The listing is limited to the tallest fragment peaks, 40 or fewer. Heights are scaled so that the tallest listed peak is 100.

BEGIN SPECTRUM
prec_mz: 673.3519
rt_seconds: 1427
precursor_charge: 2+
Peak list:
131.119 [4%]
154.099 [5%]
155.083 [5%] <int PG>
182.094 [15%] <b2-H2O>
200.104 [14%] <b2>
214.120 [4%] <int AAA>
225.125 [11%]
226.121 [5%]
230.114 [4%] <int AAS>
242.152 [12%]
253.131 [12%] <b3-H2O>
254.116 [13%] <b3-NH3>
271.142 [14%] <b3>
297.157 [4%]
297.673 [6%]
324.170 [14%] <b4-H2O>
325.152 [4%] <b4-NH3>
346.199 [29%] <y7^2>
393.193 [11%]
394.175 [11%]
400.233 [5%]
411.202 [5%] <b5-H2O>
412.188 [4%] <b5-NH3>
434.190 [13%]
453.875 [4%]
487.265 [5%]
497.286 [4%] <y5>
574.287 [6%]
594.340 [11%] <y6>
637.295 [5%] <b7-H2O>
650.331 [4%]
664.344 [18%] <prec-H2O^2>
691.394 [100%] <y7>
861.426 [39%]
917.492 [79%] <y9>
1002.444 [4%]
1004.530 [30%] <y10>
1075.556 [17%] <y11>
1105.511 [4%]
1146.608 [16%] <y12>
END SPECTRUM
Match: QAAASPEPPGPPAR [almost certain]
Elemental formula: C58H92N18O19 | Theoretical neutral mass: 1344.6786 Da | Intensity explained: 73% | Cleavages seen: 7 of 13 | Protein match: Protein ABHD12B (ABHD12B, Q7Z5M8) | Residues the ladder does not order: Q1-A2, P6-E7, G10-R14

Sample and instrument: The biological source of the sample is Homo sapiens. The peptide ions were fragmented by HCD.